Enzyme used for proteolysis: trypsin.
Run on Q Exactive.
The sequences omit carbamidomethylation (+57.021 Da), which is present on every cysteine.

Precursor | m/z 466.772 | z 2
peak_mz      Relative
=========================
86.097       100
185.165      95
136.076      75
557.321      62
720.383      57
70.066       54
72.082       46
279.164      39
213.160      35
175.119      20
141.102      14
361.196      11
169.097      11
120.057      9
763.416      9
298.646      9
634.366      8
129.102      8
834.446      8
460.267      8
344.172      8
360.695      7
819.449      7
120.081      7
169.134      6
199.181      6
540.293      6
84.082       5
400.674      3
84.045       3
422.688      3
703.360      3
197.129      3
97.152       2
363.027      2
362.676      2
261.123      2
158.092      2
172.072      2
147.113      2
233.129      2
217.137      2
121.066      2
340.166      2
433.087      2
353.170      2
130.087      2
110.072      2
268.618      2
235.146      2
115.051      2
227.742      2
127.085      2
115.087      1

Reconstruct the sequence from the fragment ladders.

Neutral mass 931.529 Da (precursor m/z 466.772, 2+).

y ladder, read from the C-terminal end, beginning with water plus a proton (19.018):
y1 175.119: +156.101 = R
y2 361.196: +186.077 = W
y3 460.267: +99.071 = V
y4 557.321: +97.054 = P
y5 720.383: +163.062 = Y
y6 819.449: +99.066 = V
The last y ion falls 113.09 short of MH+, which corresponds to L/I

The sequence assigned to this spectrum is LVYPVWR, and its computed mass is 931.528 Da. Caveat: nothing in these steps tells L from I.

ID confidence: 99%
Identified fragments:
70.066	immonium P
72.082	immonium V
86.097	immonium L/I
136.076	immonium Y
158.092	y1-NH3+
169.134	PV-CO internal
175.119	y1+
185.165	a2+
197.129	PV internal
213.160	b2+
233.129	YP-CO internal
261.123	YP internal
279.164	y4++
344.172	y2-NH3+
360.695	y5++
361.196	y2+
460.267	y3+
540.293	y4-NH3+
557.321	y4+
703.360	y5-NH3+
720.383	y5+
819.449	y6+